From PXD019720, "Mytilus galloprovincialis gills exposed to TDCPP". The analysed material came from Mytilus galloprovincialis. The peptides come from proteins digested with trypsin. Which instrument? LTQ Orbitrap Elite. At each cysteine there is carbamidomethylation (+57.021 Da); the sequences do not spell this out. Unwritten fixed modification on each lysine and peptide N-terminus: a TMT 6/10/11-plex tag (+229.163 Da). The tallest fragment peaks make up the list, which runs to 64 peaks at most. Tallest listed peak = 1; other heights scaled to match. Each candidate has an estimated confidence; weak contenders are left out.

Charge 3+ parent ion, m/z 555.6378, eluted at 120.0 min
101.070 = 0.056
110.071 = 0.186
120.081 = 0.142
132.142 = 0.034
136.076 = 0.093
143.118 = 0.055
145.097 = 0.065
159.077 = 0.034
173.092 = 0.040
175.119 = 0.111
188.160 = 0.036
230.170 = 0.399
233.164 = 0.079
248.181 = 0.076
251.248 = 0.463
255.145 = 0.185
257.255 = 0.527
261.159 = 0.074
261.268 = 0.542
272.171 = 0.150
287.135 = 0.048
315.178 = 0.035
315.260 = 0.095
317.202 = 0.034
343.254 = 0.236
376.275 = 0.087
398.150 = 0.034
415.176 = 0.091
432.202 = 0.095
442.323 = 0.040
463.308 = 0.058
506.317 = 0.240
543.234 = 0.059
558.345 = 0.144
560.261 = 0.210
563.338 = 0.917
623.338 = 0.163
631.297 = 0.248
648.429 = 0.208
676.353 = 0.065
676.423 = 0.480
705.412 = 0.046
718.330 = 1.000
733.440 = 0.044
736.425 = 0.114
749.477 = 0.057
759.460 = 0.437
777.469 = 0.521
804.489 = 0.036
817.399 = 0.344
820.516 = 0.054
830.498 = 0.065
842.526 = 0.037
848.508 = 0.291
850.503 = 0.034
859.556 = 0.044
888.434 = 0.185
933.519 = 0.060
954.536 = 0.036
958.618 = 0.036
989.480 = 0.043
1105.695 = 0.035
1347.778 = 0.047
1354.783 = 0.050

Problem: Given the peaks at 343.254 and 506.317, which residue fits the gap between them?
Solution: It works out to 163.063, which fits tyrosine (Y) (residue mass 163.063).

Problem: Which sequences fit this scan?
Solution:
1. LYGITAVSAQCPR (confidence 99%)

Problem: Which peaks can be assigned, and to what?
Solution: 175.119 is y1 | 272.171 is y2 | 432.202 is y3 | 560.261 is y4 | 631.297 is y5 | 718.330 is y6 | 817.399 is y7 | 888.434 is y8 | 989.480 is y9 | 343.254 is b1 | 506.317 is b2 | 563.338 is b3 | 676.423 is b4 | 777.469 is b5 | 848.508 is b6 | 255.145 is y2-NH3 | 415.176 is y3-NH3 | 543.234 is y4-NH3 | 759.460 is b5-H2O | 830.498 is b6-H2O | 315.260 is a1 | 648.429 is a4 | 749.477 is a5 | 820.516 is a6 | 145.097 is TA-CO internal | 159.077 is SA internal | 173.092 is TA internal | 287.135 is SAQ internal | 101.070 is imm. Q | 136.076 is imm. Y | 230.170 is tag ion

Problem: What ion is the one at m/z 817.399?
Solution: The peak at m/z 817.399 is the ion y7, which here means the last 7 residues (VSAQCPR), charge 1+.

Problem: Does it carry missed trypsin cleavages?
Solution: No missed cleavages.

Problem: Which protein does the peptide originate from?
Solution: Nidogen (Entactin) (MGAL_10B075923, A0A8B6DPC7), residues 609 to 621.